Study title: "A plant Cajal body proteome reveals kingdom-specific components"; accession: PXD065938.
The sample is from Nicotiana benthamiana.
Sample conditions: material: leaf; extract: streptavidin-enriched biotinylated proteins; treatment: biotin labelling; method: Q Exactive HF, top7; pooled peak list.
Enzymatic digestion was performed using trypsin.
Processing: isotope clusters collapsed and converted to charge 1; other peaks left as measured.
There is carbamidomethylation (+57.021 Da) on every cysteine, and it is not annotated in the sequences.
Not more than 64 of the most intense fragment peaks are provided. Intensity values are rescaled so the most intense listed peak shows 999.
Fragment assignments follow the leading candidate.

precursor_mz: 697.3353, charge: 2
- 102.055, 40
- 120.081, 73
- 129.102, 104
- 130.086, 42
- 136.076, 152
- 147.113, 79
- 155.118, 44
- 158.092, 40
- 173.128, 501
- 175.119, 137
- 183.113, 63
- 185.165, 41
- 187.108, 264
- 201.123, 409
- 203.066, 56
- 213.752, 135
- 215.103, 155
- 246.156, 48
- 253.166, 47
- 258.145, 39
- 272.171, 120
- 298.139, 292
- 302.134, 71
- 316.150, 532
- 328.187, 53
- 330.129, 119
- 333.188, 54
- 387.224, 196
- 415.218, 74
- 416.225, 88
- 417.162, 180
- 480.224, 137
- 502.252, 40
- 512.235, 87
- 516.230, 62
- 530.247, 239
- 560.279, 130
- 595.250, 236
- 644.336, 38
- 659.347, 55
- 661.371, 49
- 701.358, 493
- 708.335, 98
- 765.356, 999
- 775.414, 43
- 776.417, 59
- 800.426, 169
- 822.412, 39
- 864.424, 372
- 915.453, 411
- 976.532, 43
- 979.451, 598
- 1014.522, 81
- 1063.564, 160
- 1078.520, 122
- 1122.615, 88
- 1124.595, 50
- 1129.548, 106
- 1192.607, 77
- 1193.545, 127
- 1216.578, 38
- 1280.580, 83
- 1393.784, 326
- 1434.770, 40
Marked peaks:
- 175.119: y1 +R
- 333.188: y3 +GT
- 480.224: y4 +M[Oxidation]
- 595.250: y5 +D
- 708.335: y6 +I
- 765.356: y7 +G
- 864.424: y8 +V
- 979.451: y9 +D
- 1078.520: y10 +V
- 1193.545: y11 +D
- 1280.580: y12 +S
- 201.123: b2 +LS
- 316.150: b3 +D
- 415.218: b4 +V
- 530.247: b5 +D
- 158.092: y1-NH3
- 416.225: y4-CH4SO
- 644.336: y6-CH4SO
- 701.358: y7-CH4SO
- 800.426: y8-CH4SO
- 915.453: y9-CH4SO
- 1014.522: y10-CH4SO
- 1129.548: y11-CH4SO
- 1216.578: y12-CH4SO
- 183.113: b2-H2O
- 298.139: b3-H2O
- 512.235: b5-H2O
- 173.128: a2
- 387.224: a4
- 502.252: a5
- 187.108: int(DV-CO)
- 203.066: int(SD)
- 215.103: int(DV)
- 302.134: int(SDV)
- 330.129: int(DVD)
- 417.162: int(SDVD)
Assignment: LSDVDVGIDM[Oxidation]GTR
Probability correct: 99%
Molecular formula: C56H96N16O23S; Share of listed intensity explained: 77%; Cleavages seen: 11 of 12; Precursor neutral mass: 1392.656 Da; Stretches of unproven order: G11-T12